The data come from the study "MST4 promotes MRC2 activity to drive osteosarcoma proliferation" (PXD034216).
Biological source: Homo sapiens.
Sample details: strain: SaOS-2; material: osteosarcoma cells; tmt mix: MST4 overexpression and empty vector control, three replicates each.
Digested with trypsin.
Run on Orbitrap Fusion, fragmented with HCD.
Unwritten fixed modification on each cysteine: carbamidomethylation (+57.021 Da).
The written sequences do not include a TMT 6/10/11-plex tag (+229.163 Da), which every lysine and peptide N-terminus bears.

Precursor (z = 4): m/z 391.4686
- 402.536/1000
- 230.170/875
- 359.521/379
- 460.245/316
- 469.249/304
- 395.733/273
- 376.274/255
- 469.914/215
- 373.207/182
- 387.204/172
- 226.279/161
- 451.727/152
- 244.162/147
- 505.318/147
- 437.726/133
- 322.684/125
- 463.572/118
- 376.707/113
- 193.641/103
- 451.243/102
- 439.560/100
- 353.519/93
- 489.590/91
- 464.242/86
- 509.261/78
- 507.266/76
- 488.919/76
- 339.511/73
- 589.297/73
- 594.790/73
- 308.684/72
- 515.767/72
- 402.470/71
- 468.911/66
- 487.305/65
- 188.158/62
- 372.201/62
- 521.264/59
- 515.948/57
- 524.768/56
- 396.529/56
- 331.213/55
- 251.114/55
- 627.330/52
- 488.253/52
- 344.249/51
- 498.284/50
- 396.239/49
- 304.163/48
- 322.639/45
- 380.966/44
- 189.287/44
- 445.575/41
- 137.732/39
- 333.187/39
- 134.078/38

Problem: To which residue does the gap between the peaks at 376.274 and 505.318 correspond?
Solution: A difference of 129.044 is observed; it matches glutamate (E), residue mass 129.043.

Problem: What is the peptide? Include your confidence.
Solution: REEEEREK
Probability: 0.99

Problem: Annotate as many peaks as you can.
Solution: b1++ = 193.641; whole tag = 230.170; y2-H2O++ = 244.162; b3++ = 322.684; y3++ = 331.213; b6+++ = 353.519; y1+ = 376.274; b4++ = 387.204; y4++ = 395.733; b7+++ = 396.529; y5-H2O++ = 451.243; b5++ = 451.727; y2-H2O+ = 487.305; b2-NH3+ = 498.284; y2+ = 505.318; y6-H2O++ = 515.767; b6-NH3++ = 521.264; y6++ = 524.768; y7++ = 589.297; b3-NH3+ = 627.330